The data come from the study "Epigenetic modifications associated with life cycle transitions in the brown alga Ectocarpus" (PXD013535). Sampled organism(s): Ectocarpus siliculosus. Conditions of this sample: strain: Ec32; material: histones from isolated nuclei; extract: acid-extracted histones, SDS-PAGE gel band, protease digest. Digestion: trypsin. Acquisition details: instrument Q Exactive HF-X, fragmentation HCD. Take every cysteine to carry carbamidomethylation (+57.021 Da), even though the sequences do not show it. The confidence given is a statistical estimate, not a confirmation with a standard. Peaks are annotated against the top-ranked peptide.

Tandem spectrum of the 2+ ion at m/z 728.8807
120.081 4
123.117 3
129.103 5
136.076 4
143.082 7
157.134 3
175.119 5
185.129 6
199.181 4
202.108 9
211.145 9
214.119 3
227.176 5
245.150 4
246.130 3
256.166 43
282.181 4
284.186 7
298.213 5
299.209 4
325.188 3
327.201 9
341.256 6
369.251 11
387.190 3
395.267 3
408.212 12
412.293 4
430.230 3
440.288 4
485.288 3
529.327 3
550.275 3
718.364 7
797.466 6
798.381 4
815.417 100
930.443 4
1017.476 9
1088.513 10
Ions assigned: y1 +R (175.119), y6 (550.275), y8 +PA (718.364), y9 +P (815.417), y9^2 (408.212), y10 +D (930.443), y11 +S (1017.476), y12 +A (1088.513), b2 +AA (143.082), b3 +L (256.166), b4 +L (369.251), b5 +A (440.288), a4 (341.256), a5 (412.293), internal AL-CO (157.134), internal AL (185.129), internal LL-CO (199.181), internal LL (227.176), internal ALL (298.213), internal LASD (387.190), F immonium (120.081)
Peptide call: AALLASDPPAGGGGFR, probability 99%
Modified residues: none; Calculated monoisotopic mass: 1455.7470 Da; Intensity explained: 74%; Bond coverage: 9 of 15; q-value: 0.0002; From protein: Uncharacterized protein (Esi_0107_0067, D7FHE0); Protein positions: 432-447; Protein's organism: Ectocarpus siliculosus